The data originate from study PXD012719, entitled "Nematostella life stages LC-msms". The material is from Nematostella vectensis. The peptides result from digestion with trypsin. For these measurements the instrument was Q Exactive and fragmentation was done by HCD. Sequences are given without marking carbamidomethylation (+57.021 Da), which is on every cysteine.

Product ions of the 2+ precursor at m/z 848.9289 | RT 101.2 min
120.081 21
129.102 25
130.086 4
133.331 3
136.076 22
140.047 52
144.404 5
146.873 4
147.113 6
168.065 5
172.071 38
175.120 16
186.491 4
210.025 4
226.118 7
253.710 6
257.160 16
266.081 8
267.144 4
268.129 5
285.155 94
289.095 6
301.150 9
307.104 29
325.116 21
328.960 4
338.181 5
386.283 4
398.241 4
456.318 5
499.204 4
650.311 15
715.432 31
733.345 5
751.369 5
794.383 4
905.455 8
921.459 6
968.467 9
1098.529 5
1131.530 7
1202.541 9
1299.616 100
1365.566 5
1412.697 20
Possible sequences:
#1 NGILPAYSQLGNMYR: 99%
PTMs: none; Theoretical neutral mass: 1695.8403 Da; Precursor error: +1.8 ppm; Share of listed intensity explained: 55%; Bond coverage: 8 of 14; From protein: Uncharacterized protein (NEMVEDRAFT_v1g203192, A7RWH8); Protein positions: 275-289; Precursor neutral mass: 1695.843 Da; Order taken from the database: N1-G2, S8-M13
Annotation:
| m/z | ion |
|---|---|
| 175.120 | y1 |
| 338.181 | y2 |
| 968.467 | y8 |
| 1131.530 | y9 |
| 1202.541 | y10 |
| 1299.616 | y11 |
| 650.311 | y11^2+ |
| 1412.697 | y12 |
| 172.071 | b2 |
| 285.155 | b3 |
| 398.241 | b4 |
| 267.144 | b3-18 |
| 268.129 | b3-17 |
| 257.160 | a3 |
| 136.076 | imm Y |